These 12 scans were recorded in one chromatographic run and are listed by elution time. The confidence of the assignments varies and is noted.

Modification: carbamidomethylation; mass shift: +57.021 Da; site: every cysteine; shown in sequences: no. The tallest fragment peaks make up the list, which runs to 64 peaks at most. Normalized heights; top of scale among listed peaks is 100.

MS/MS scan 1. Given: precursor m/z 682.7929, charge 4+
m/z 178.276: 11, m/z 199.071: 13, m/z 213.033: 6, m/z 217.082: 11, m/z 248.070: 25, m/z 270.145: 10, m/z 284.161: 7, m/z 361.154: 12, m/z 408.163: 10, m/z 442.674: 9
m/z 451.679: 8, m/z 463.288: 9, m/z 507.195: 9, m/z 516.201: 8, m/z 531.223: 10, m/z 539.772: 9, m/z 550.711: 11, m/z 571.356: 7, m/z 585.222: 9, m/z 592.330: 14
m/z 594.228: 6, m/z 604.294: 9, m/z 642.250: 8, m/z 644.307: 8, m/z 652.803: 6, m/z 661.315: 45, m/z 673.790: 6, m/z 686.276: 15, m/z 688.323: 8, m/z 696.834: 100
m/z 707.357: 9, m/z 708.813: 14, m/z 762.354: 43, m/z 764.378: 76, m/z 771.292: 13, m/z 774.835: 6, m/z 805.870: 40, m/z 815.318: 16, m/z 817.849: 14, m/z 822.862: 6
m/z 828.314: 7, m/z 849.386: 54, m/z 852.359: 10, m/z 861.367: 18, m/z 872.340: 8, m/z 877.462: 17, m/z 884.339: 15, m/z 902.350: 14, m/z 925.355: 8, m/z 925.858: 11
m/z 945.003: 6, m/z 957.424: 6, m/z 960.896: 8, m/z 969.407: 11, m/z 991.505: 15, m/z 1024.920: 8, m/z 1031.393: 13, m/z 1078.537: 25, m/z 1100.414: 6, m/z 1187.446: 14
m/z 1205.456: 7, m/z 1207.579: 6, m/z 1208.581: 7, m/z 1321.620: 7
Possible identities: {"SCLSTIESESSMANESNIGDESTKK with an aluminium ion in place of three protons (+23.958 Da) (unlocalised)": 0.90}
Matched peaks:
463.29	y4
592.33	y5
707.36	y6
764.38	y7
877.46	y8
991.51	y9
1078.54	y10
539.77	y10++
1207.58	y11
604.29	y11++
1321.62	y12
661.32	y12++
696.83	y13++
762.35	y14++
805.87	y15++
849.39	y16++
957.42	y18++
248.07	b2
361.15	b3
815.32	b7
902.35	b8
1031.39	b9
1205.46	b11
652.80	y12-NH3++
688.32	y13-NH3++
1024.92	y19-H2O++
531.22	b5-H2O
644.31	b6-H2O
884.34	b8-H2O
1100.41	b10-H2O
1187.45	b11-H2O
199.07	internal SE-H2O
217.08	internal SE
1208.58	y11 isotope

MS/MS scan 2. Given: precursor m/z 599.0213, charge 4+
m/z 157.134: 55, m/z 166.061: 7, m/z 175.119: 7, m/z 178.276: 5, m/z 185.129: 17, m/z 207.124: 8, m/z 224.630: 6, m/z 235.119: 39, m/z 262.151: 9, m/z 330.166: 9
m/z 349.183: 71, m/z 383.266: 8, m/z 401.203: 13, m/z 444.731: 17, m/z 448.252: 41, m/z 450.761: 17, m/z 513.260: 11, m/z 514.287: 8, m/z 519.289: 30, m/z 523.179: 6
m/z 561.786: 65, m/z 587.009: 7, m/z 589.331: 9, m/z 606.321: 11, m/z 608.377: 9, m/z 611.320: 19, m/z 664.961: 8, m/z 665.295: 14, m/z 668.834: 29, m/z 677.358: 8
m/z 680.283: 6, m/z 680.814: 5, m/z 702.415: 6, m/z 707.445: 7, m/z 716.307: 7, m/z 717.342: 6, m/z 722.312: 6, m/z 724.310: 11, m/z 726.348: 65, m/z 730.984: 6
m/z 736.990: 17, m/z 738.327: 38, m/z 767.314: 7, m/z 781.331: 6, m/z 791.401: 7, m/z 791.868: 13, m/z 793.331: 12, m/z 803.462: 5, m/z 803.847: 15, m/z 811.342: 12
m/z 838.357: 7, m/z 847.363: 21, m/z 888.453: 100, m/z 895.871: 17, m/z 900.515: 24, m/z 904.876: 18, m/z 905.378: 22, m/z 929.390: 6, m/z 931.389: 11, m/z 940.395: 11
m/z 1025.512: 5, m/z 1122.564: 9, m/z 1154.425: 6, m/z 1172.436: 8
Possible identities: {"ALTDLADSMDDVPHPNASAVSSR with an aluminium ion in place of three protons (+23.958 Da) (unlocalised)": 0.90}
Matched peaks:
175.12	y1
262.15	y2
349.18	y3
448.25	y4
224.63	y4++
519.29	y5
606.32	y6
677.36	y7
791.40	y8
888.45	y9
444.73	y9++
1025.51	y10
513.26	y10++
1122.56	y11
561.79	y11++
611.32	y12++
668.83	y13++
726.35	y14++
791.87	y15++
904.88	y17++
940.40	y18++
664.96	y19+++
736.99	y21+++
185.13	b2
401.20	b4
514.29	b5
724.31	b7
811.34	b8
1172.44	b11
717.34	y14-H2O++
895.87	y17-H2O++
931.39	y18-H2O++
793.33	b8-H2O
1154.43	b11-H2O
929.39	b18-NH3++
157.13	a2
207.12	internal PH-CO
235.12	internal PH
330.17	internal LTD
665.30	y19+++ isotope
905.38	y17++ isotope

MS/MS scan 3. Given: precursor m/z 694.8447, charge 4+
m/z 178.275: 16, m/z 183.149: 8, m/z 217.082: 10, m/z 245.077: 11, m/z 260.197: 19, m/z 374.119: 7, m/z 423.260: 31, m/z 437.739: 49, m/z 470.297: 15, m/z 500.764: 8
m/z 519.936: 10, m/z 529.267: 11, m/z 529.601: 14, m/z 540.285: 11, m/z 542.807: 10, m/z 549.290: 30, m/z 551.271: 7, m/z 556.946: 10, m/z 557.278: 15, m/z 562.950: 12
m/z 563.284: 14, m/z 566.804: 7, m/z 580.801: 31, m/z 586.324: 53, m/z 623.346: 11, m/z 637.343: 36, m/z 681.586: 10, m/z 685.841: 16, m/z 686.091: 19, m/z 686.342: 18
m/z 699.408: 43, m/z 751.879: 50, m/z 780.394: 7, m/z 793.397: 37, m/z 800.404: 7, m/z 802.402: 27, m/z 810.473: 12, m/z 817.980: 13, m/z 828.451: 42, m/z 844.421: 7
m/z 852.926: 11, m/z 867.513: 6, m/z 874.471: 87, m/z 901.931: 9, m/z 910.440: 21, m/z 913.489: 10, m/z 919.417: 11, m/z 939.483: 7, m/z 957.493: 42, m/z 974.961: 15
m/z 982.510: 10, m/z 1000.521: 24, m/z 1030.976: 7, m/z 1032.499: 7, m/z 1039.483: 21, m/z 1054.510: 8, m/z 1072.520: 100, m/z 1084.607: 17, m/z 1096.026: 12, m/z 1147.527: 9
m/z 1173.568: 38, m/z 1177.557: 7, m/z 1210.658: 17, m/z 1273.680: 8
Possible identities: {"KILDEREEFIN(deam)NTTDEELYYIK": 0.50, "KILDEREEFINN(deam)TTDEELYYIK": 0.45}
Matched peaks (top candidate):
260.20	y2
423.26	y3
586.32	y4
699.41	y5
828.45	y6
957.49	y7
1072.52	y8
1173.57	y9
470.30	b4
580.80	b9++
1273.68	b10
637.34	b10++
751.88	b12++
802.40	b13++
852.93	b14++
910.44	b15++
974.96	b16++
1039.48	b17++
1096.03	b18++
1177.56	b19++
939.48	y7-H2O
1054.51	y8-H2O
686.34	b11-NH3++
793.40	b13-H2O++
844.42	b14-NH3++
901.93	b15-NH3++
1030.98	b17-NH3++
217.08	internal TD
245.08	internal DE
374.12	internal DEE

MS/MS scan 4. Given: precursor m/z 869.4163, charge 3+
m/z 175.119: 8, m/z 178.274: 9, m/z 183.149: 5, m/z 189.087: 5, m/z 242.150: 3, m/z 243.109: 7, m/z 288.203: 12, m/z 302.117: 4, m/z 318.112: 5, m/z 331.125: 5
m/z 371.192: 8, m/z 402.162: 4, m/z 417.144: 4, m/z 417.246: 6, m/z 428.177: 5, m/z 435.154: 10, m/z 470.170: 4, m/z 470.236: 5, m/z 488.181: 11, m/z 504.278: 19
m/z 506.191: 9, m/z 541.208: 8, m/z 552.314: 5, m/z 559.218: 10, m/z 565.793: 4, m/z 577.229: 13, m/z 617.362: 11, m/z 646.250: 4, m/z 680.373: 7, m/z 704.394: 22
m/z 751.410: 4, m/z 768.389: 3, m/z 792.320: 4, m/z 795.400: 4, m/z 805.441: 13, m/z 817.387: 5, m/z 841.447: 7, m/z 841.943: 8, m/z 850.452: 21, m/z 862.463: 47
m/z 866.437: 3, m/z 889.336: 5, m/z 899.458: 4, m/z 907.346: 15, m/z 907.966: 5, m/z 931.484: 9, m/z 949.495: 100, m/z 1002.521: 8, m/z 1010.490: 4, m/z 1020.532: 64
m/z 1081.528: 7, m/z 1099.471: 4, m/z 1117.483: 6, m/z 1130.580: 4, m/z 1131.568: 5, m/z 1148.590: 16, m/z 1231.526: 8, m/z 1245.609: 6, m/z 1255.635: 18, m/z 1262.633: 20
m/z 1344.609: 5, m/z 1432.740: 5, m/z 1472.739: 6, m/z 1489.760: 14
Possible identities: {"STMDAASQDPIGGLNQASGTSLSEIR": 0.99}
Formula: C105H176N32O43S | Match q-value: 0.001
Matched peaks:
175.12	y1
288.20	y2
417.25	y3
504.28	y4
617.36	y5
704.39	y6
805.44	y7
862.46	y8
949.50	y9
1020.53	y10
1148.59	y11
1262.63	y12
1432.74	y14
1489.76	y15
850.45	y17++
907.97	y18++
189.09	b2
435.15	b4
506.19	b5
577.23	b6
792.32	b8
907.35	b9
1117.48	b11
1231.53	b13
1344.61	b14
931.48	y9-H2O
1002.52	y10-H2O
1130.58	y11-H2O
1131.57	y11-NH3
565.79	y11-H2O++
1245.61	y12-NH3
1472.74	y15-NH3
841.45	y17-H2O++
841.94	y17-NH3++
899.46	y18-NH3++
302.12	b3-H2O
417.14	b4-H2O
488.18	b5-H2O
559.22	b6-H2O
646.25	b7-H2O
889.34	b9-H2O
1099.47	b11-H2O
243.11	internal NQ
318.11	internal MDA
331.13	internal SQD
402.16	internal ASQD
428.18	internal SQDP
552.31	internal PIGGLN

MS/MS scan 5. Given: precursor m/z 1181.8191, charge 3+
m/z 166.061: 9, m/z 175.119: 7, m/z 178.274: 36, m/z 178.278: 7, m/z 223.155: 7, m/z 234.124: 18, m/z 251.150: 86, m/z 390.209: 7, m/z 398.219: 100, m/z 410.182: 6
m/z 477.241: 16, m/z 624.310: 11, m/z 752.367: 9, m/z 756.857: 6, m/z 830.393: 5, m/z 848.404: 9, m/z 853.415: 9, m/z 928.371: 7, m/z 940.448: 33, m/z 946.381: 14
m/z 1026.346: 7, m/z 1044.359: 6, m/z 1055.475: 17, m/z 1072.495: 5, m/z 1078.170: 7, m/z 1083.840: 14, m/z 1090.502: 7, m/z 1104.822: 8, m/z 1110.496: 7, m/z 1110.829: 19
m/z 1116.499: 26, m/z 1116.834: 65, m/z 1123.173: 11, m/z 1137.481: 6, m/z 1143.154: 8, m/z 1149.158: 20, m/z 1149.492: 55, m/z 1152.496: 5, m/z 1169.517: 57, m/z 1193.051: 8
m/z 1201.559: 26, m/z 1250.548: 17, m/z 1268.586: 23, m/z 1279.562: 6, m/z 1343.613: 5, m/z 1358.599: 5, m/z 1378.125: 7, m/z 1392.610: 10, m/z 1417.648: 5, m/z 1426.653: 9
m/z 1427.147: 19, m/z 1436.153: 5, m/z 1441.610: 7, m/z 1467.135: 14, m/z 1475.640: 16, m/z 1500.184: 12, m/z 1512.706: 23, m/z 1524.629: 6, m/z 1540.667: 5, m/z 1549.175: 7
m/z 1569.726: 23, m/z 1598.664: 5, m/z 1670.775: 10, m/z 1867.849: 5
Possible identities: {"LHFPS(ph)S(ph)SQPHVS(ph)NSQTGPFVNDSTQFSSQR": 0.50, "LHFPS(ph)S(ph)SQPHVSNS(ph)QTGPFVNDSTQFSSQR": 0.35, "LHFPS(ph)SS(ph)QPHVS(ph)NSQTGPFVNDSTQFSSQR": 0.05}
Matched peaks (top candidate):
175.12	y1
390.21	y3
477.24	y4
624.31	y5
752.37	y6
853.42	y7
940.45	y8
1055.48	y9
1169.52	y10
1268.59	y11
1512.71	y13
756.86	y13++
1569.73	y14
1670.78	y15
1250.55	y22++
251.15	b2
398.22	b3
1044.36	b8
1152.50	y10-NH3
1867.85	y17-H2O
1201.56	y22-H3PO4++
1392.61	y25-H3PO4++
1524.63	y27-H3PO4++
946.38	b8-H3PO4
1026.35	b8-H2O
1279.56	b11-H3PO4
223.16	a2
1149.16	prec-H3PO4+++
1149.49	prec-H3PO4+++ isotope

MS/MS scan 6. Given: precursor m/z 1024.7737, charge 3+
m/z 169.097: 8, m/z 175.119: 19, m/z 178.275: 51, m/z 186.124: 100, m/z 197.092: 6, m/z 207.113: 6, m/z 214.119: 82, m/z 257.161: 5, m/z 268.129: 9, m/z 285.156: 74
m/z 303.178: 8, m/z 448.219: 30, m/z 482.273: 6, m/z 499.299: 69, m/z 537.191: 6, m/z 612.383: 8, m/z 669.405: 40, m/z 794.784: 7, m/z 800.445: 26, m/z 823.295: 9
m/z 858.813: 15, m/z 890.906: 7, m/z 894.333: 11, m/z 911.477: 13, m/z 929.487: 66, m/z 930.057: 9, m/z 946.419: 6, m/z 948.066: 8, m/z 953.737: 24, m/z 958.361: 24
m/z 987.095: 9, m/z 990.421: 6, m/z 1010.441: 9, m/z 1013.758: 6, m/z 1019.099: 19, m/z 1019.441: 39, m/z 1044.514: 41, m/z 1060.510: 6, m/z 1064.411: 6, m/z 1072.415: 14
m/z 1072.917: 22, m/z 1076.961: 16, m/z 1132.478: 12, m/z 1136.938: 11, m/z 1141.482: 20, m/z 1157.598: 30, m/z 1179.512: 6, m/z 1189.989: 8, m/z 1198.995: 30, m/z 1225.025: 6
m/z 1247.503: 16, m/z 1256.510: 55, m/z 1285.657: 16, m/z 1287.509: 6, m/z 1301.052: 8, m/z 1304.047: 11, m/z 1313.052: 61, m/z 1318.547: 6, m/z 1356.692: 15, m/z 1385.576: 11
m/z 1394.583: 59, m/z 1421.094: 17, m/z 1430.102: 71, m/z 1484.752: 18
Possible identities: no reliable match

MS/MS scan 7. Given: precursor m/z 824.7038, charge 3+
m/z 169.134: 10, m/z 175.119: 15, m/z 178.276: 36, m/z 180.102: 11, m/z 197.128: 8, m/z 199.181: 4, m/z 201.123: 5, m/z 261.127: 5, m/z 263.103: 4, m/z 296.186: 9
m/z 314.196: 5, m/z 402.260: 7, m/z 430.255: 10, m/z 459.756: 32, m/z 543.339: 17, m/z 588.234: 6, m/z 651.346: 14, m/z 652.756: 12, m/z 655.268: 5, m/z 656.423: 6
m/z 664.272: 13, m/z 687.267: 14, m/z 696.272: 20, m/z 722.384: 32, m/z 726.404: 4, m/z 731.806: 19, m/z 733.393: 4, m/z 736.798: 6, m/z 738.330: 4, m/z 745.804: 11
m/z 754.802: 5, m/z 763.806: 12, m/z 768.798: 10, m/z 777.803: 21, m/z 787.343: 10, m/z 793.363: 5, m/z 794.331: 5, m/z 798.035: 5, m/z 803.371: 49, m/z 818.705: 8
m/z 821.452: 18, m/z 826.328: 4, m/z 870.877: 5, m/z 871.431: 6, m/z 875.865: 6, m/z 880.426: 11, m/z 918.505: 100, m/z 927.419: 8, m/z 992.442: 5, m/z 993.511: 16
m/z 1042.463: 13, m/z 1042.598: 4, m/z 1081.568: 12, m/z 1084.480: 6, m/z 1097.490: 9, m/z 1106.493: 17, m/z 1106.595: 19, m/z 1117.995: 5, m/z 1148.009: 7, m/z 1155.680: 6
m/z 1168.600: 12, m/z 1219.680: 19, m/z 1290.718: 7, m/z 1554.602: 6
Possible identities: {"LM(ox)QTEIFEEESYPVASLFER + a calcium ion in place of two protons (+37.947 Da) (site open)": 0.90}
Matched peaks:
175.12	y1
651.35	y5
722.38	y6
821.45	y7
918.51	y8
459.76	y8++
1081.57	y9
1168.60	y10
870.88	y14++
927.42	y15++
1042.46	y17++
1106.49	y18++
261.13	b2
1554.60	b12
1097.49	y18-H2O++
197.13	b2-CH4SO
803.37	prec-CH4SO+++
818.71	prec-H2O+++

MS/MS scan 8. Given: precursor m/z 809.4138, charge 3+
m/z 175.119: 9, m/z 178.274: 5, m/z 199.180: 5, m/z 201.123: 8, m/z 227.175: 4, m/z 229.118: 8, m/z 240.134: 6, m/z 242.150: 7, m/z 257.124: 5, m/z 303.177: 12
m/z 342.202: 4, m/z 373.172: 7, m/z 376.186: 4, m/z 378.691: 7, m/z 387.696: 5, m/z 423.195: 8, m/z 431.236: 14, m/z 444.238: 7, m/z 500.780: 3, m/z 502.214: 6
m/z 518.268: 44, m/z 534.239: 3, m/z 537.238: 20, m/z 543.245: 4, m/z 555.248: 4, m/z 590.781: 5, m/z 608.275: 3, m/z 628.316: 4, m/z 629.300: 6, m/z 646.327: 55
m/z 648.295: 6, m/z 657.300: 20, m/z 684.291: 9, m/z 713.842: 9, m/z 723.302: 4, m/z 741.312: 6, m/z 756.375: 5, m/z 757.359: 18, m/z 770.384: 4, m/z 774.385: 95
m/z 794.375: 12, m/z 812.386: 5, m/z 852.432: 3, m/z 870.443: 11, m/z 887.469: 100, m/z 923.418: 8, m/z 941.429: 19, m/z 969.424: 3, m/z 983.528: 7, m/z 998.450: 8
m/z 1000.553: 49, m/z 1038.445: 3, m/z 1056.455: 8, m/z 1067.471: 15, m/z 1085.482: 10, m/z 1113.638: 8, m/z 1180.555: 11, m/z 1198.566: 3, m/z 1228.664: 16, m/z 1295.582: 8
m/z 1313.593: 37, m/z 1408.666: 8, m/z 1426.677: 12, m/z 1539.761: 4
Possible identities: {"T(ph)RASVSKEGSIDIIIQQSQQR via the M+2 peak": 0.35, "TRASVS(ph)KEGSIDIIIQQSQQR via the M+2 peak": 0.25, "TRASVSKEGS(ph)IDIIIQQSQQR via the M+2 peak": 0.20, "TRAS(ph)VSKEGSIDIIIQQSQQR via the M+2 peak": 0.20}
Matched peaks (top candidate):
175.12	y1
303.18	y2
431.24	y3
518.27	y4
646.33	y5
774.39	y6
387.70	y6++
887.47	y7
444.24	y7++
1000.55	y8
500.78	y8++
1113.64	y9
1228.66	y10
628.32	y5-H2O
629.30	y5-NH3
756.38	y6-H2O
757.36	y6-NH3
378.69	y6-H2O++
870.44	y7-NH3
983.53	y8-NH3
199.18	internal II-CO
201.12	internal SI
227.18	internal II
229.12	internal ID
242.15	internal IQ
257.12	internal QQ
342.20	internal IDI
373.17	internal GSID

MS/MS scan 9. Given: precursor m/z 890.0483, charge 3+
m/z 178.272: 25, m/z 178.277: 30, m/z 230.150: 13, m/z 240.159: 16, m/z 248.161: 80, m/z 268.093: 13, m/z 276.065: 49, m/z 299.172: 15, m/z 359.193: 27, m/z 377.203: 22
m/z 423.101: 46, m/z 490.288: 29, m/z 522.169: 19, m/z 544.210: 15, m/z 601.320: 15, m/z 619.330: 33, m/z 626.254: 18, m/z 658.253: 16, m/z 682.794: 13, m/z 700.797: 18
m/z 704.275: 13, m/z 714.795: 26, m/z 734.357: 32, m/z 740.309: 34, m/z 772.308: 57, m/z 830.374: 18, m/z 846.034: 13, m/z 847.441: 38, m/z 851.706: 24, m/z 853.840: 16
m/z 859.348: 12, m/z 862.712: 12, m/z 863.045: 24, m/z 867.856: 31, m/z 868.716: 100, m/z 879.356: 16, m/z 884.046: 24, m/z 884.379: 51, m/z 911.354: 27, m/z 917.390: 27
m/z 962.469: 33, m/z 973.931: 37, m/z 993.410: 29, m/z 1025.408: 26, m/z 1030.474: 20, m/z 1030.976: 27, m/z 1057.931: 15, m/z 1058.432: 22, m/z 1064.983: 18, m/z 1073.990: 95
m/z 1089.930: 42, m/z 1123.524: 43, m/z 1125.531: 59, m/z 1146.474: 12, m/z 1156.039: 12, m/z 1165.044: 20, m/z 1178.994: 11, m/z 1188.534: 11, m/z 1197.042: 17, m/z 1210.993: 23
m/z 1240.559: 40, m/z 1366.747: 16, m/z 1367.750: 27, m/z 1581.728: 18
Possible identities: {"DCM(ox)VSLIVDNNLDYDLDEIETK with a calcium ion in place of two protons (+37.947 Da); the site is not settled": 0.90}
Matched peaks:
248.16	y2
377.20	y3
490.29	y4
619.33	y5
734.36	y6
847.44	y7
962.47	y8
1125.53	y9
1240.56	y10
1581.73	y13
867.86	y14++
917.39	y15++
973.93	y16++
1030.47	y17++
1073.99	y18++
1123.52	y19++
1197.04	y20++
851.71	y21+++
276.07	b2
423.10	b3
522.17	b4
230.15	y2-H2O
359.19	y3-H2O
601.32	y5-H2O
859.35	y14-NH3++
1064.98	y18-H2O++
1165.04	y20-CH4SO++
1188.53	y20-NH3++
704.28	b6-H2O
868.72	prec-CH4SO+++
884.05	prec-H2O+++
884.38	prec-NH3+++
1030.98	y17++ isotope

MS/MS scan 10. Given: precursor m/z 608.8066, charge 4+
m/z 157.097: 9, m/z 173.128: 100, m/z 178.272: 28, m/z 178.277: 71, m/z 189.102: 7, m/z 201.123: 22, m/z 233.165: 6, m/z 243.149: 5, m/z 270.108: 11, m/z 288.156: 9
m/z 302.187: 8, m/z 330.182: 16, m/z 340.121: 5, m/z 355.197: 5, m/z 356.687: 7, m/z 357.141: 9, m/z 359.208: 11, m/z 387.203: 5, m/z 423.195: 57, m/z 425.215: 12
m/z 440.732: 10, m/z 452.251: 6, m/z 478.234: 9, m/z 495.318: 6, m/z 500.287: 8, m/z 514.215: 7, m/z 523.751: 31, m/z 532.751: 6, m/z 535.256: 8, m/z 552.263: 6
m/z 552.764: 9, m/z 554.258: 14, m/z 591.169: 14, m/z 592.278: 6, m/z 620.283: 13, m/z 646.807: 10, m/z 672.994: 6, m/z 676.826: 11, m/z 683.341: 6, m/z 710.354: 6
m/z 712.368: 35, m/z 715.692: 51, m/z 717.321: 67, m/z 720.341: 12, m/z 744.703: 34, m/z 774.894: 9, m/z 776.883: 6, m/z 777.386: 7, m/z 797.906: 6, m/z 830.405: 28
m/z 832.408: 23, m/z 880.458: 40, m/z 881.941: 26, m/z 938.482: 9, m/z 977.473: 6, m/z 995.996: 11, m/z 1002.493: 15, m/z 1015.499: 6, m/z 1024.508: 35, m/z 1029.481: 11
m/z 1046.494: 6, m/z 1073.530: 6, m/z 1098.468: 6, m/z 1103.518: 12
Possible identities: {"SLSPGDIVDVTGIFLPAPYTGFK with a calcium ion in place of two protons (+37.947 Da); the site is not settled": 0.40}
Matched peaks:
452.25	y4
712.37	y6
356.69	y6++
880.46	y8
440.73	y8++
832.41	y15++
881.94	y16++
938.48	y17++
996.00	y18++
1024.51	y19++
201.12	b2
288.16	b3
1015.50	y19-H2O++
173.13	a2
270.11	internal PGD
355.20	internal LSPG
357.14	internal SPGD

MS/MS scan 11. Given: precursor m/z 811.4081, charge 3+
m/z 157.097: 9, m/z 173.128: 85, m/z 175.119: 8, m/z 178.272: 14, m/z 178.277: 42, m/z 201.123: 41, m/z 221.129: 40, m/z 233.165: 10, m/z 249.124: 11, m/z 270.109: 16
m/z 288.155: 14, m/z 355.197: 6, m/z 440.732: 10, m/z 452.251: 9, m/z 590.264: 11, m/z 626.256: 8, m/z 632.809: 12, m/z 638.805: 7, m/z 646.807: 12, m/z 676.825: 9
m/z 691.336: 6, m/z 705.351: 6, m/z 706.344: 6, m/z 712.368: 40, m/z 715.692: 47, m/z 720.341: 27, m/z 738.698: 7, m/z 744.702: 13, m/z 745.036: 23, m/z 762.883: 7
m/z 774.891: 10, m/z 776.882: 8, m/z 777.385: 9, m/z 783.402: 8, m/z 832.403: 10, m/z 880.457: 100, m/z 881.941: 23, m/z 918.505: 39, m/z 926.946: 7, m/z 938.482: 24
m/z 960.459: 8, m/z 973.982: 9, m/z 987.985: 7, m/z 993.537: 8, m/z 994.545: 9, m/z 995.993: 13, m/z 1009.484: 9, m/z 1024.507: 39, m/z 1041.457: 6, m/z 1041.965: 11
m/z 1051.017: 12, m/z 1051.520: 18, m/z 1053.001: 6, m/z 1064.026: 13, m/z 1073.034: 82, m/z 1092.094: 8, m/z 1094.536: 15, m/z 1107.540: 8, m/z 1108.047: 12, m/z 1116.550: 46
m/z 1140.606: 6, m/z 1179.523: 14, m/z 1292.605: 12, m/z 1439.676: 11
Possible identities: {"SLSPGDIVDVTGIFLPAPYTGFK + a calcium ion in place of two protons (+37.947 Da) (site open)": 0.90}
Matched peaks:
452.25	y4
712.37	y6
783.40	y7
880.46	y8
440.73	y8++
993.54	y9
1140.61	y10
832.40	y15++
881.94	y16++
938.48	y17++
995.99	y18++
1024.51	y19++
1073.03	y20++
715.69	y20+++
1116.55	y21++
744.70	y21+++
201.12	b2
288.16	b3
1179.52	b12
1292.61	b13
1439.68	b14
1064.03	y20-H2O++
1107.54	y21-H2O++
173.13	a2
270.11	internal PGD
355.20	internal LSPG
745.04	y21+++ isotope
994.55	y9 isotope
1108.05	y21-H2O++ isotope

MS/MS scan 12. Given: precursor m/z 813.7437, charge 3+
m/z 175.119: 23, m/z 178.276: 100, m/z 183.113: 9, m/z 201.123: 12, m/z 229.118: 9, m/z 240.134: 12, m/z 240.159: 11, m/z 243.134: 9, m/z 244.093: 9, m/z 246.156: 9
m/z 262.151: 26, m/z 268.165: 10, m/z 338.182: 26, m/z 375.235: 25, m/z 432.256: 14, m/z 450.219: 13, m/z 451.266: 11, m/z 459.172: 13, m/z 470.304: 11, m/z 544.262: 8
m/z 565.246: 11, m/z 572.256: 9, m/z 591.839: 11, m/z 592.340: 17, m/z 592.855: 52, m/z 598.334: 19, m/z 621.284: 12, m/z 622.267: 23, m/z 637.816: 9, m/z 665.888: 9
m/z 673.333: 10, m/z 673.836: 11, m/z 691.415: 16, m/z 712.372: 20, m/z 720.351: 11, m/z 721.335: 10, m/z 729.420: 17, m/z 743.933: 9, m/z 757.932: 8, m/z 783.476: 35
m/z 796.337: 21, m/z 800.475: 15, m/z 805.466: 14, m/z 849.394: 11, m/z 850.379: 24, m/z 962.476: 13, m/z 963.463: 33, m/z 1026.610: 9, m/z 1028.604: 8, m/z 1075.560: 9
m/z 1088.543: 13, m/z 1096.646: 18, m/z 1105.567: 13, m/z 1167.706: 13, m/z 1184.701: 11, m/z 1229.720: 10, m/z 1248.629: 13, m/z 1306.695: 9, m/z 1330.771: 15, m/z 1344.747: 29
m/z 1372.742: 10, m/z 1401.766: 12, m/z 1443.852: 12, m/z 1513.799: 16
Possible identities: {"GSISASEFVEALTALLEVGN(deam)STDK": 0.90}
Formula: C105H171N25O41 | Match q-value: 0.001
Matched peaks:
450.22	y4
565.25	y5
622.27	y6
721.34	y7
850.38	y8
963.46	y9
1248.63	y12
240.13	b3-H2O

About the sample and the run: Species sampled: Saccharomyces cerevisiae. Sample conditions: run type: fraction series; material: purified MCM2-7 double hexamer-Sld3/Sld7 protein complex; treatment: BS3 crosslinking; dose: 5 mM BS3; extract: tryptic peptides, size exclusion enriched crosslinked peptides; fraction: SEC fraction 8. For digestion, trypsin was used. MS instrument: Orbitrap Fusion Lumos.